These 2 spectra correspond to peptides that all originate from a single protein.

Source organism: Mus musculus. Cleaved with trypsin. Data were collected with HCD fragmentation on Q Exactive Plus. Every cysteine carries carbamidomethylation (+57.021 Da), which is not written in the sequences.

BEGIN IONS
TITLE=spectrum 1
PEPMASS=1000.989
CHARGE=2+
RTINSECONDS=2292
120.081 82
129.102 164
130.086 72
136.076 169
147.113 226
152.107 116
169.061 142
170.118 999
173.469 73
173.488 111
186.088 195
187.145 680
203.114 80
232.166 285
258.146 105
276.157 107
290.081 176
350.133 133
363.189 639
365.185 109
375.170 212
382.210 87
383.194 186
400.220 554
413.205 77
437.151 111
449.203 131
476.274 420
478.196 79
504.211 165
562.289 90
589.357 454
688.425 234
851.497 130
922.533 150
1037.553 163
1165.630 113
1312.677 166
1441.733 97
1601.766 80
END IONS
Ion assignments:
120.081	Imm-F
129.102	y1-18
130.086	y1-17
136.076	Imm-Y
147.113	y1
169.061	b2-17
186.088	b2
258.146	y2-18
276.157	y2
290.081	internal-CE
363.189	y3
375.170	internal-K[hydroxyisobutyryl]C
382.210	b3-18
383.194	b3-17
400.220	b3
437.151	internal-CEF
449.203	internal-DAYV
476.274	y4
478.196	internal-QDAY
504.211	internal-K[hydroxyisobutyryl]CE
589.357	y5
688.425	y6
851.497	y7
922.533	y8
1037.553	y9
1165.630	y10
1312.677	y11
1441.733	y12
1601.766	y13
Peptide call: GQK[hydroxyisobutyryl]CEFQDAYVLLSEK, 0.90

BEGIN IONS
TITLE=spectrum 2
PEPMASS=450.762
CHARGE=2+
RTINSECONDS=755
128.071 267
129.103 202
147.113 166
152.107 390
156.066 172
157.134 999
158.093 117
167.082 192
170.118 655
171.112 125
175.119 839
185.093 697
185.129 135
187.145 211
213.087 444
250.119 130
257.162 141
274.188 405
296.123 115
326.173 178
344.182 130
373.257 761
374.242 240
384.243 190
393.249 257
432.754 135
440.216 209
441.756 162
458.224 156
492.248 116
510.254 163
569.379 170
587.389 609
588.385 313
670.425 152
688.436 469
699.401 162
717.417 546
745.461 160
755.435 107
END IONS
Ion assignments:
158.093	y1-17
175.119	y1
185.093	a2
213.087	b2
257.162	y2-17
274.188	y2
296.123	b3-18
373.257	y3
384.243	y6-18^2
393.249	y6^2
441.756	precursor-18^2
510.254	b4-18
569.379	y4-18
587.389	y4
670.425	y5-18
688.436	y5
Peptide call: DPTK[hydroxyisobutyryl]VVR, 0.90

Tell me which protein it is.
60 kDa heat shock protein, mitochondrial (Hspd1, P63038).

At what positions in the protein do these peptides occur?
GQKCEFQDAYVLLSEK (234-249), DPTKVVR (520-526).

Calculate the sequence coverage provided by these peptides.
Sequence coverage: 23/573 residues, 4%.